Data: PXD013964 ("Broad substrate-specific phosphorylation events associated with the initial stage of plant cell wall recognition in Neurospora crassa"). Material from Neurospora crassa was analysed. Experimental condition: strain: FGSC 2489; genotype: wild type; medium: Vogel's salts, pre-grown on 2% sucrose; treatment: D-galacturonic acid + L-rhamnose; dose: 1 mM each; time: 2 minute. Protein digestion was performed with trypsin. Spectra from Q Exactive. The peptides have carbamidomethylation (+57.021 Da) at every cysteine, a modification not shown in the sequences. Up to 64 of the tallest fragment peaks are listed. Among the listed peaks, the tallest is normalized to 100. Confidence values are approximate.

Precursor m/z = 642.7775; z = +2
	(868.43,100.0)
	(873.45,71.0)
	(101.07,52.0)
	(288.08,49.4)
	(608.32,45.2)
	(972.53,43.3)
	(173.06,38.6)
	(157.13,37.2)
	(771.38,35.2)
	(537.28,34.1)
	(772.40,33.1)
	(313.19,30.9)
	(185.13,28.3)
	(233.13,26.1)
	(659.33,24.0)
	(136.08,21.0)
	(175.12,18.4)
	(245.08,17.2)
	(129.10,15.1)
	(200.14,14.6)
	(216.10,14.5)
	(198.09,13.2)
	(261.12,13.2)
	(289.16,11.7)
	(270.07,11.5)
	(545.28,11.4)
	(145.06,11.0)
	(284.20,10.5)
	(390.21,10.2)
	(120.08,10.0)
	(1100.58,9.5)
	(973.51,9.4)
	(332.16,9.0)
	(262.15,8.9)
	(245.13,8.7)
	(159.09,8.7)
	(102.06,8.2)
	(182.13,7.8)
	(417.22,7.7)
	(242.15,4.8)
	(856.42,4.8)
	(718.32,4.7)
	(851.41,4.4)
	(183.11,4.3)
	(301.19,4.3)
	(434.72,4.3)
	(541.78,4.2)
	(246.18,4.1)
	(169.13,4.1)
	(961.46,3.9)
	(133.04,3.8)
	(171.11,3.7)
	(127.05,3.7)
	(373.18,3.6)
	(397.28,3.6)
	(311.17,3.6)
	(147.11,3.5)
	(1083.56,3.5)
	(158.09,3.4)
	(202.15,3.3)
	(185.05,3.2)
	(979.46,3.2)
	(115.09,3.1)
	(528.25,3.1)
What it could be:
1. DGDEPYAFQSR: 99%
Modified residues: none
Molecular formula: C55H77N15O21
Monoisotopic mass: 1283.5418 Da
Precursor error: -1.1 ppm
Explained intensity: 56%
Cleavages seen: 9 of 10
From protein: Probable endonuclease LCL3 (NCU02134, Q7SE42)
Protein positions: 44-54
Residues whose order the peaks leave open: D1-G2
Annotation:
	(868.43,100.0) = y7+
	(873.45,71.0) = ?
	(101.07,52.0) = immonium Q
	(288.08,49.4) = b3+
	(608.32,45.2) = y5+
	(972.53,43.3) = ?
	(173.06,38.6) = b2+
	(157.13,37.2) = ?
	(771.38,35.2) = y6+
	(537.28,34.1) = y4+
	(772.40,33.1) = ?
	(313.19,30.9) = ?
	(185.13,28.3) = ?
	(233.13,26.1) = internal PY-CO
	(659.33,24.0) = ?
	(136.08,21.0) = immonium Y
	(175.12,18.4) = y1+
	(245.08,17.2) = internal DE
	(129.10,15.1) = ?
	(200.14,14.6) = ?
	(216.10,14.5) = internal QS
	(198.09,13.2) = internal QS-H2O
	(261.12,13.2) = internal PY
	(289.16,11.7) = ?
	(270.07,11.5) = b3-H2O+
	(545.28,11.4) = ?
	(145.06,11.0) = a2+
	(284.20,10.5) = ?
	(390.21,10.2) = y3+
	(120.08,10.0) = immonium F
	(1100.58,9.5) = ?
	(973.51,9.4) = ?
	(332.16,9.0) = internal PYA
	(262.15,8.9) = y2+
	(245.13,8.7) = y2-NH3+
	(159.09,8.7) = ?
	(102.06,8.2) = immonium E
	(182.13,7.8) = ?
	(417.22,7.7) = ?
	(242.15,4.8) = ?
	(856.42,4.8) = ?
	(718.32,4.7) = ?
	(851.41,4.4) = y7-NH3+
	(183.11,4.3) = ?
	(301.19,4.3) = ?
	(434.72,4.3) = y7++
	(541.78,4.2) = ?
	(246.18,4.1) = ?
	(169.13,4.1) = ?
	(961.46,3.9) = ?
	(133.04,3.8) = ?
	(171.11,3.7) = ?
	(127.05,3.7) = ?
	(373.18,3.6) = y3-NH3+
	(397.28,3.6) = ?
	(311.17,3.6) = ?
	(147.11,3.5) = ?
	(1083.56,3.5) = ?
	(158.09,3.4) = y1-NH3+
	(202.15,3.3) = ?
	(185.05,3.2) = ?
	(979.46,3.2) = y8-H2O+
	(115.09,3.1) = ?
	(528.25,3.1) = ?